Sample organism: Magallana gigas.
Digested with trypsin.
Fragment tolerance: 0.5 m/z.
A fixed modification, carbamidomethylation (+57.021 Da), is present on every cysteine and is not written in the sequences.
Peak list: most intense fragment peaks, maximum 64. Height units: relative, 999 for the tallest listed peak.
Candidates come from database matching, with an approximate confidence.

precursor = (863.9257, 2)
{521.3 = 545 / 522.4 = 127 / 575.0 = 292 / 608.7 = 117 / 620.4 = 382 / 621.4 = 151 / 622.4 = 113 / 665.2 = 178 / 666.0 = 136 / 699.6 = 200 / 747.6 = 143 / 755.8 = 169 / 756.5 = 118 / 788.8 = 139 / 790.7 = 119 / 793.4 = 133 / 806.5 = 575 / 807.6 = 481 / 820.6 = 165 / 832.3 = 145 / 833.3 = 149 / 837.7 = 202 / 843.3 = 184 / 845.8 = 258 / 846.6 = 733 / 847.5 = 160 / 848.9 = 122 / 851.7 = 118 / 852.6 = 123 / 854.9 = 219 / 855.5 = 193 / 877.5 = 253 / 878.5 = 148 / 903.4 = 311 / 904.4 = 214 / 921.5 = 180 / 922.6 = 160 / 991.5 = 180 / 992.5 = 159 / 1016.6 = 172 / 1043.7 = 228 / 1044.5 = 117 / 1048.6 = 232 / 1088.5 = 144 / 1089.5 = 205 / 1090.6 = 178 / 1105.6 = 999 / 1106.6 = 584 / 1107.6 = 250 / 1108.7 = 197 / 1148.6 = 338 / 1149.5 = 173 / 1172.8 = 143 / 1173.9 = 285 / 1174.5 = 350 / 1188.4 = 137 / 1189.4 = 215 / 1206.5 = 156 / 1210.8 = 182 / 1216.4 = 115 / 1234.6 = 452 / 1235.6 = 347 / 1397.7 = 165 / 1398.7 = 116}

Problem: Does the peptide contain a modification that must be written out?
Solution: No modification to report.

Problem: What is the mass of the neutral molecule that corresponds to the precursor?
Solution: 1725.837 Da, where the mass equals 2 times (m/z − 1.00728).

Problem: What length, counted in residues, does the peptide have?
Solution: A total of 15 residues.

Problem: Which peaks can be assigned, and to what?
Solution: 521.3 [y4], 522.4 [y4 iso1], 620.4 [y5], 621.4 [y5 iso1], 699.6 [y12(2+)], 806.5 [y6], 854.9 [p-H2O(2+)], 877.5 [y7], 878.5 [y7 iso1], 903.4 [b9-H2O], 921.5 [b9], 991.5 [y8], 1048.6 [y9], 1088.5 [y10-NH3], 1089.5 [b10-H2O], 1090.6 [b10-H2O iso1], 1105.6 [y10], 1106.6 [y10 iso1], 1206.5 [b11], 1234.6 [y11], 1235.6 [y11 iso1], 1397.7 [y12], 1398.7 [y12 iso1]

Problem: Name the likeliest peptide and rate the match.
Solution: ESLYEGGNAWVNFLK
Reliability: 99%
Also possible: n/a

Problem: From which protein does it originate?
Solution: Prostaglandin E synthase 2 (A0A8W8LIQ4), residues 318 to 332 (not unique: other genes encoding it, 3).